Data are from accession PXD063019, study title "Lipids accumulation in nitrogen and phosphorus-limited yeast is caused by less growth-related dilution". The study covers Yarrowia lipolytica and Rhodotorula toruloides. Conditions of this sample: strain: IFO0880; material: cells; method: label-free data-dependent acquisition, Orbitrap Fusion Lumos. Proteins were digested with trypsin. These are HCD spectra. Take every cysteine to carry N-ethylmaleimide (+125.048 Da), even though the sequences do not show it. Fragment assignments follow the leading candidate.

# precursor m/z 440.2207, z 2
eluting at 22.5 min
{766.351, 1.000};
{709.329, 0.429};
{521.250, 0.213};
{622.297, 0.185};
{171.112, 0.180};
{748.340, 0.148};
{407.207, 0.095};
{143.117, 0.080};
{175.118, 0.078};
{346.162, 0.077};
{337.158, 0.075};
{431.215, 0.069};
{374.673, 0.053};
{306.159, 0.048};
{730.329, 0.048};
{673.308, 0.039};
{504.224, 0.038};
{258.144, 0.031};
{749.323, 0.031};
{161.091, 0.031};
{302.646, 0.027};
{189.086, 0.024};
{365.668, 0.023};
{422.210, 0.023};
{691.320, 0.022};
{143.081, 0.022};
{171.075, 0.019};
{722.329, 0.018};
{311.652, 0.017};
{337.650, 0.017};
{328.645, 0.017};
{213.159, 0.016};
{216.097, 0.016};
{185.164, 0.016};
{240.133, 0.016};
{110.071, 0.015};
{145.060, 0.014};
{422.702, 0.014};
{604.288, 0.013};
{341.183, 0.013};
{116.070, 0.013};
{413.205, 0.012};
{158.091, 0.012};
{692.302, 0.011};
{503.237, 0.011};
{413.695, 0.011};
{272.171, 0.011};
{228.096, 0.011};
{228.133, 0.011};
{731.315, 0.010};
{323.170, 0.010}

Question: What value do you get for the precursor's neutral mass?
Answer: First m/z − 1.00728, then × 2: 878.427 Da.

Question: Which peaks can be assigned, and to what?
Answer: 766.351 y7, 709.329 y6, 521.250 y4, 622.297 y5, 171.112 b2, 748.340 y7-H2O, 407.207 y3, 143.117 a2, 175.118 y1, 346.162 y6-H2O++, 431.215 parent-H2O++, 374.673 y7-H2O++, 306.159 y2, 504.224 y4-NH3, 258.144 b3, 749.323 y7-NH3, 161.091 internal ST-CO, 302.646 y5-H2O++, 189.086 internal ST, 691.320 y6-H2O, 171.075 internal ST-H2O, 311.652 y5++, 216.097 internal TN, 240.133 b3-H2O, 145.060 internal GS, 604.288 y5-H2O, 341.183 b4-H2O, 158.091 y1-NH3, 692.302 y6-NH3, 503.237 y4-H2O

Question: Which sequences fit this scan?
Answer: LGSTNTMR
Confidence: high
Lower-ranked matches: none

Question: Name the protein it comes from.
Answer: Pyruvate kinase (Rt10032_c21g6476, A0A511KQ11, Rhodotorula toruloides), residues 546 to 553 (shared; other genes: 2).

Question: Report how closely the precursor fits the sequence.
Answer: Calc. m/z 440.2213, error -1.3 ppm.

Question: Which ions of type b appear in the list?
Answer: b2 and b3.

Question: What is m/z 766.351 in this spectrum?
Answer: m/z 766.351 corresponds to y7, i.e. the last 7 residues (GSTNTMR), charge 1+.